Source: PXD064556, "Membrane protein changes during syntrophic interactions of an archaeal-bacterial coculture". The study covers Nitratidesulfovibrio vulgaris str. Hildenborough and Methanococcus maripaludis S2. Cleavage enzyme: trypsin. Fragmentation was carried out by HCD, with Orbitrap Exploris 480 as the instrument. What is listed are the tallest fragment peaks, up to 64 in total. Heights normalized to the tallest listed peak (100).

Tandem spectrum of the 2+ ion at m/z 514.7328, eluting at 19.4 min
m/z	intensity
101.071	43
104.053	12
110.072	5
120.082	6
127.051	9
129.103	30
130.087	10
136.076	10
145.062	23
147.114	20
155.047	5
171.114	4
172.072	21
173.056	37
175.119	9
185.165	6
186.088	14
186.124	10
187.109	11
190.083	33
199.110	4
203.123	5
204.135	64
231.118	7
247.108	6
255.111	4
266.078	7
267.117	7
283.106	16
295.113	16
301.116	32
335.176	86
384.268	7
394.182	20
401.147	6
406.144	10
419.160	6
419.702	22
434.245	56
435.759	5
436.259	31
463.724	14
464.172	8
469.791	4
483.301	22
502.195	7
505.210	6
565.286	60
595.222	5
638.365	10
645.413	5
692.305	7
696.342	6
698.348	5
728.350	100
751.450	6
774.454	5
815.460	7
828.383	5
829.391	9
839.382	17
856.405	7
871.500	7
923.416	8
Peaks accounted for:
728.350	y6
335.176	y3
204.135	y2
565.286	y5
434.245	y4
101.071	imm Q
173.056	b2
301.116	b3
129.103	y1-H2O
145.062	a2
147.114	y1
394.182	internal-YMV
839.382	y7-NH3
295.113	internal-YM
283.106	b3-H2O
186.088	internal-GQ
104.053	imm M
187.109	y2-NH3
136.076	imm Y
130.087	y1-NH3
186.124	y2-H2O
267.117	internal-YM-CO
856.405	y7
231.118	internal-MV
155.047	b2-H2O
203.123	internal-MV-CO
595.222	b5
Candidate sequences:
1) DGQYMVMGK, almost certain, 99%
Modifications: none
Molecular formula: C43H69N11O14S2
Calculated monoisotopic mass: 1027.4467 Da
Backbone bonds with an ion: 7 of 8
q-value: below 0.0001
Protein: DNA-directed RNA polymerase subunit beta' (rpoC, Q727C6)
Location: 965-973
Order taken from the database: D1-G2